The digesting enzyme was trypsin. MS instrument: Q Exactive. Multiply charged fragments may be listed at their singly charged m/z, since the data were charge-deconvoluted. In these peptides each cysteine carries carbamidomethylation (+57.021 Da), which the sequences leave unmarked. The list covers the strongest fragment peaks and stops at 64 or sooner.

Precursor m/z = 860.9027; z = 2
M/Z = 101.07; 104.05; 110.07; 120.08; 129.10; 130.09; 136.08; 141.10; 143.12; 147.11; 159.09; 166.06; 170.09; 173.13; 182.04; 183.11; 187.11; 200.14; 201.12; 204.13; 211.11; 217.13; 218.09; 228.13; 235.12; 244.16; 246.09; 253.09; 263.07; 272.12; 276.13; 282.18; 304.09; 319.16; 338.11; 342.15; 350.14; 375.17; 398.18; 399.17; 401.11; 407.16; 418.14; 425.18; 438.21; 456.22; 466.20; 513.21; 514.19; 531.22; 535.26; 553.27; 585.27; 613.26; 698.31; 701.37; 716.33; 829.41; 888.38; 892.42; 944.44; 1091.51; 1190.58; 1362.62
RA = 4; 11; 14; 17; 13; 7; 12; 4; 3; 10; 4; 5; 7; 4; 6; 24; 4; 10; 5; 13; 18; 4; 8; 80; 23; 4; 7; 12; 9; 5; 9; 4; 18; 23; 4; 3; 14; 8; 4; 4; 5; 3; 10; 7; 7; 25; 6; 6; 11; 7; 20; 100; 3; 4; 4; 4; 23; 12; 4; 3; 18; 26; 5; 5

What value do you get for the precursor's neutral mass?
1719.791 Da. Working: subtract the proton mass 1.00728 from the m/z, then multiply by 2.

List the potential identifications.
LNMGDVFDIYPHDGK - almost certain, 99%

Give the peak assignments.
y5 = 553.27, b2 = 228.13, y9 = 1091.51, y4 = 456.22, y3 = 319.16, y6 = 716.33, internal PH = 235.12, y5-H2O = 535.26, internal MGD = 304.09, b2-NH3 = 211.11, y8 = 944.44, imm F = 120.08, imm H = 110.07, internal PHD = 350.14, y2 = 204.13, y1-H2O = 129.10, imm Y = 136.08, y7 = 829.41, internal HD = 253.09, imm M = 104.05, b5-NH3 = 514.19, internal NMGD = 418.14, y1 = 147.11, a2 = 200.14, internal NM-CO = 218.09, y1-NH3 = 130.09, internal NM = 246.09, y4-H2O = 438.21, b5 = 531.22, b5-H2O = 513.21, internal GDV = 272.12, y10 = 1190.58, y12 = 1362.62, y2-NH3 = 187.11, b4-NH3 = 399.17, b6-NH3 = 613.26, internal YPH = 398.18, internal PHDG = 407.16, b3-NH3 = 342.15